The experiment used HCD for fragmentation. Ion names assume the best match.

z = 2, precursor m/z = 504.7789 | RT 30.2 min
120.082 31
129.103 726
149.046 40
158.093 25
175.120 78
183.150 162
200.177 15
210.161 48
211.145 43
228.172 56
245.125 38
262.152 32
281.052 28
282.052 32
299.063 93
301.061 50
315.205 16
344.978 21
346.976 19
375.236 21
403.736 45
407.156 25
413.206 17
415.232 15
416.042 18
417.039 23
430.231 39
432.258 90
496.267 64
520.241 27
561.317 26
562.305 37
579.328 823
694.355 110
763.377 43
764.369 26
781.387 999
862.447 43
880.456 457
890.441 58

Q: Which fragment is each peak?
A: Imm-F 120.082; y1-NH3 158.093; y1 175.120; a2 200.177; b2-H2O 210.161; b2-NH3 211.145; b2 228.172; y2-NH3 245.125; y2 262.152; b3 315.205; y3 375.236; int. SDFG 407.156; b4-NH3 413.206; y4-NH3 415.232; b4 430.231; y4 432.258; precursor-NH3²⁺ 496.267; y5-H2O 561.317; y5-NH3 562.305; y5 579.328; y6 694.355; y7-H2O 763.377; y7 781.387; y8-H2O 862.447; y8 880.456

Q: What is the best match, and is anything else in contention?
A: KVSDFGLSR (confident, 99%)

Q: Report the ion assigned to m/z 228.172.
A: The signal at m/z 228.172 is annotated b2: the first 2 residues (KV), charge 1+.

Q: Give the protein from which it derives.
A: Ephrin type-A receptor 6 (EPHA6, Q9UF33), residues 813 to 821 (other genes whose proteins hold it: 10).

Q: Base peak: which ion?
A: The peak at m/z 781.387 belongs to y7, i.e. the last 7 residues (SDFGLSR), charge 1+.

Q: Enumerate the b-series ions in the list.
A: b2, b3 and b4.